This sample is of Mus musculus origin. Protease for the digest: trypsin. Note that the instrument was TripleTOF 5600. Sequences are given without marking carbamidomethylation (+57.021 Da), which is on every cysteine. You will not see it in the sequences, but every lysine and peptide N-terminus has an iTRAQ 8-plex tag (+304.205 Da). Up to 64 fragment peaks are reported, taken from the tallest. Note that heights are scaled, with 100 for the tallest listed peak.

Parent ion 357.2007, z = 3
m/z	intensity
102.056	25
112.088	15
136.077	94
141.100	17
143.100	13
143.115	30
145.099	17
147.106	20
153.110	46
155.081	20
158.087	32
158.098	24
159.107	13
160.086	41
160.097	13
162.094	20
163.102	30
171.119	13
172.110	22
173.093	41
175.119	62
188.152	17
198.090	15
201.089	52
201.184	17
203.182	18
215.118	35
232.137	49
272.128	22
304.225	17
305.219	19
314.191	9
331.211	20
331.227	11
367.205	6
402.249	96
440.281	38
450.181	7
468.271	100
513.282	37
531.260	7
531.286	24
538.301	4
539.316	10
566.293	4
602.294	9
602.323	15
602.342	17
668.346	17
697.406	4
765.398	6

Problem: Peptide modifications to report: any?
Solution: No, nothing to report.

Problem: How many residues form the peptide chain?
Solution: 7 residues.

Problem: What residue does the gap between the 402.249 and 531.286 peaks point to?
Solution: A gap of 129.037 fits glutamate (E), residue mass 129.043.

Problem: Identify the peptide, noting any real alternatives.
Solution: YAEAVGR [99%]

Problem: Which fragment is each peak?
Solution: 102.056 immonium E | 112.088 immonium R-NH3 | 136.077 immonium Y | 175.119 y1 | 215.118 y2-NH3 | 232.137 y2 | 331.211 y3 | 402.249 y4 | 440.281 a1 | 468.271 b1 | 513.282 y5-H2O | 531.286 y5 | 539.316 b2 | 602.323 y6 | 668.346 b3

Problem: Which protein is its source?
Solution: Phosphoglycerate kinase 1 (Pgk1, P09411), residues 324 to 330.

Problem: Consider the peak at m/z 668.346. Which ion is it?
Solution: The peak at m/z 668.346 belongs to b3, i.e. the first 3 residues (YAE), charge 1+.

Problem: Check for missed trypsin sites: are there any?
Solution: None present.

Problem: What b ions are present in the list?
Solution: b1, b2 and b3.